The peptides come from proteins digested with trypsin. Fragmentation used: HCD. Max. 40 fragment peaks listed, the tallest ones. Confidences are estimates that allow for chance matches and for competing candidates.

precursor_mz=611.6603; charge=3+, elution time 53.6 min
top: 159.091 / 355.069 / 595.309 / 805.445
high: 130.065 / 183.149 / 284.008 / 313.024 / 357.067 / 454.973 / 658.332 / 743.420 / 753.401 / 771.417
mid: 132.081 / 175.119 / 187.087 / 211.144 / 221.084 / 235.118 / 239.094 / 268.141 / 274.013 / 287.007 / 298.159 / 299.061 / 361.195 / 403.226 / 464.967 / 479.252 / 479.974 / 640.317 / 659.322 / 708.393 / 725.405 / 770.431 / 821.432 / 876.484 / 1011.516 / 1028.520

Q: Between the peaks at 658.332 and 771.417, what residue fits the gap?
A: Measured gap 113.085 versus residue mass 113.084: a match to leucine or isoleucine (L/I).

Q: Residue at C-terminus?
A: R, arginine.

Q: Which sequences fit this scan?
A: Q[+0.9840]RPGFAIWAPLPHWR 99%

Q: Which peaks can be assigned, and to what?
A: 159.091 is imm. W, 175.119 is y1, 183.149 is PL-CO internal, 211.144 is PL internal, 235.118 is PH internal, 268.141 is b2-H2O, 298.159 is y4^2, 361.195 is y2, 403.226 is y6^2, 479.252 is b8^2, 595.309 is y4, 640.317 is b6-H2O, 658.332 is b6, 708.393 is y5, 743.420 is a7, 753.401 is b7-H2O, 771.417 is b7, 805.445 is y6, 876.484 is y7, 1028.520 is b9

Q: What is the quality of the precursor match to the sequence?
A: The calculated m/z comes out at 611.6618, for an error of -2.4 ppm.

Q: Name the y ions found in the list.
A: y1, y2, y4, y5, y6 and y7.